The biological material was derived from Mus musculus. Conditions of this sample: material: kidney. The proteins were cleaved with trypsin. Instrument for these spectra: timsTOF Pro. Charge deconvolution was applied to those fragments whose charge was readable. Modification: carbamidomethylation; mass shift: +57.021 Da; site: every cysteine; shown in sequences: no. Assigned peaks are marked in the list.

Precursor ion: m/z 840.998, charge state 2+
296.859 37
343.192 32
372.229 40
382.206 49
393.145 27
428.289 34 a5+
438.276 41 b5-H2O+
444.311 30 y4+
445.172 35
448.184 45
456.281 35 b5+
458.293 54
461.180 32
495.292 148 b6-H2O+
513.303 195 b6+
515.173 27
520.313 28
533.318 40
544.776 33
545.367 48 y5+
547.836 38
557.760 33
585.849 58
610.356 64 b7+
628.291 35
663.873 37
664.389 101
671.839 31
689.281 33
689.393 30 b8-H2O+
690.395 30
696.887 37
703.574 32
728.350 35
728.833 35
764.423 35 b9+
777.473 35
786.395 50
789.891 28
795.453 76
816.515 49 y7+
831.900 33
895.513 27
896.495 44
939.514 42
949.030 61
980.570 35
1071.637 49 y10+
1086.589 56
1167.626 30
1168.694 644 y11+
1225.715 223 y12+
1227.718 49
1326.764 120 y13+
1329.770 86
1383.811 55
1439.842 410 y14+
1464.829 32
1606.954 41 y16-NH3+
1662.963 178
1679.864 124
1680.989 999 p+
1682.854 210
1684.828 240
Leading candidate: GAILTGPPGTGK(hib)TLLAK
Confidence: 90%
Mods: hydroxyisobutyrylation on K12; Chemical formula: C76H133N19O23; Monoisotopic mass: 1679.9822 Da; Intensity explained: 56%; Backbone bonds with an ion: 9 of 16; Measured neutral mass: 1679.981 Da